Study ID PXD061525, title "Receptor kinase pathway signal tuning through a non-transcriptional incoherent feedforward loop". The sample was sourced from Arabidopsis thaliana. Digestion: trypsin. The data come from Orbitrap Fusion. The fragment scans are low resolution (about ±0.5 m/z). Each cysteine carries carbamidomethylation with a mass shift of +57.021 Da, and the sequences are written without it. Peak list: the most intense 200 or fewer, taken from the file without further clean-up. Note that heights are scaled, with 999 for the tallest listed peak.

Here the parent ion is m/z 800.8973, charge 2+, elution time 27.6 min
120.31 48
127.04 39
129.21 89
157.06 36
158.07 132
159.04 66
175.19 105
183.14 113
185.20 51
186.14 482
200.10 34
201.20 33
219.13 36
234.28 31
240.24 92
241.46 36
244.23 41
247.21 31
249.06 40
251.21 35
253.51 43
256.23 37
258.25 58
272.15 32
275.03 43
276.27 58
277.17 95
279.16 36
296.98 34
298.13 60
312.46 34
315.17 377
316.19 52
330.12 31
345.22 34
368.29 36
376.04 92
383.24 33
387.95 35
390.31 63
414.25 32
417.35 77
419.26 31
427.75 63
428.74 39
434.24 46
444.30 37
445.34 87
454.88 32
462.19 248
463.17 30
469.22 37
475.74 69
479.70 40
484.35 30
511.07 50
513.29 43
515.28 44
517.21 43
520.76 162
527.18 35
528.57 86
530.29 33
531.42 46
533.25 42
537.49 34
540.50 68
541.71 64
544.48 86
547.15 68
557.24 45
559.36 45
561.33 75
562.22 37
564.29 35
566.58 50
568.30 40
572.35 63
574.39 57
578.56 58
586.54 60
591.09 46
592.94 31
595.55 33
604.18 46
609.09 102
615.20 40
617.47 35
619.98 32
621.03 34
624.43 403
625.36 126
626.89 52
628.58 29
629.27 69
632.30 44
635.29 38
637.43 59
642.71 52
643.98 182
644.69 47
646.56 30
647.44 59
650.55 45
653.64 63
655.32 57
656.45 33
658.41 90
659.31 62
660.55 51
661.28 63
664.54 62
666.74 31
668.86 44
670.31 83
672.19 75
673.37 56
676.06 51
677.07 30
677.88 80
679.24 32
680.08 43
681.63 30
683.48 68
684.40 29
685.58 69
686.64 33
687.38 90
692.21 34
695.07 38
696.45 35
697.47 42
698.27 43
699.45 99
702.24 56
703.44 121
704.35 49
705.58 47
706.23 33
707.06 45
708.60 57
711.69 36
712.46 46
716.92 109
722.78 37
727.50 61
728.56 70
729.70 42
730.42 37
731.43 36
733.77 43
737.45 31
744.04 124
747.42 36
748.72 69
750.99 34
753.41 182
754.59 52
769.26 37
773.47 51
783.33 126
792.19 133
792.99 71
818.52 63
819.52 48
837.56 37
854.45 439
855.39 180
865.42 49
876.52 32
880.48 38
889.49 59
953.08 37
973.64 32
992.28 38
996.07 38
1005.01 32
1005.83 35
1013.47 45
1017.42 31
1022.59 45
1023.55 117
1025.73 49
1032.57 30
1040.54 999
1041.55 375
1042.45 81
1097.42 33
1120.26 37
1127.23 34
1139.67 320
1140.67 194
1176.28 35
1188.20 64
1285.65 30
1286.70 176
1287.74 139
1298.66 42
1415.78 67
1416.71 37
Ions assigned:
y1 +R 175.19
y3 +SK 390.31
y5 +PH 624.43
y6 +E 753.41
y7 +T 854.45
y8 +W 1040.54
y8++ 520.76
y9 +V 1139.67
y10 +F 1286.70
y10++ 643.98
y11 +E 1415.78
y12++ +A 744.04
b2 +NA 186.14
b3 +E 315.17
b4 +F 462.19
b5 +V 561.33
b6 +W 747.42
b11 1298.66
y8-H2O 1022.59
y8-NH3 1023.55
y11-H2O++ 699.45
b3-NH3 298.13
b4-H2O 444.30
b4-NH3 445.34
a4 434.24
a2 or y1-NH3 158.07
parent-H2O++ 792.19
b4 M+1 463.17
b5 M+1 562.22
y5 M+1 625.36
y6 M+1 754.59
y7 M+1 855.39
y8 M+1 1041.55
y9 M+1 1140.67
y10 M+1 1287.74
y11 M+1 1416.71
ID: NAEFVWTEPHSKR (almost certain, 99%)
Formula: C72H105N21O21
Mass error: +0.4 ppm
Explained intensity: 44%
Bonds covered: 11 of 12
Neutral mass: 1599.780 Da